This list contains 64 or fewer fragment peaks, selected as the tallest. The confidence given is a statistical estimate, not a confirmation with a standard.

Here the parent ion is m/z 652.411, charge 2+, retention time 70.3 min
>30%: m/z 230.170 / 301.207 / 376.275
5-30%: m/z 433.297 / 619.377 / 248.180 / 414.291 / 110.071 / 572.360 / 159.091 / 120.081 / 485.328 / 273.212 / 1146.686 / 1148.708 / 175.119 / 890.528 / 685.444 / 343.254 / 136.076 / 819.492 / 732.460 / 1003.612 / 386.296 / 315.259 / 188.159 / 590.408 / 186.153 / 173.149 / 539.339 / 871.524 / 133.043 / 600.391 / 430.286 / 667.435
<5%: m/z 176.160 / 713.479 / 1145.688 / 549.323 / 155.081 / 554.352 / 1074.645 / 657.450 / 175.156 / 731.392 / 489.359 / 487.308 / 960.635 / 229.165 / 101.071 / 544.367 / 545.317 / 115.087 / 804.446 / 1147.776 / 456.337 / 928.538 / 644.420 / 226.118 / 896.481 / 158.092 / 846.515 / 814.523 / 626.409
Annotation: whole tag at 230.17; b1 at 301.21; y1 at 376.28; y2 at 433.30; y3 at 619.38; b2 at 414.29; b4 at 572.36; imm. W at 159.09; b3 at 485.33; a1 at 273.21; y6 at 890.53; b5 at 685.44; y5 at 819.49; y4 at 732.46; y7 at 1003.61; a2 at 386.30; b6 at 871.52; b5-H2O at 667.44; b4-H2O at 554.35; a5 at 657.45; a4 at 544.37; b7 at 928.54
Peptide: [+229.1629]-AIASLWGK[+229.1629] [confident, 99%]
Molecular formula: C56[13C]8H104N12[15N]2O14
Calculated mass: 1302.8066 Da
Cleavages seen: 7 of 7
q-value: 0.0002
Source protein: Hemoglobin subunit epsilon 1 (HBE1, A0A669B8U4)

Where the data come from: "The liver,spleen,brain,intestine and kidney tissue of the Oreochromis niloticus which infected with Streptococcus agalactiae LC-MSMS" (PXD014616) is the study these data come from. Sample species: Oreochromis niloticus niloticus. Cleavage enzyme: trypsin. Measured on Q Exactive (HCD).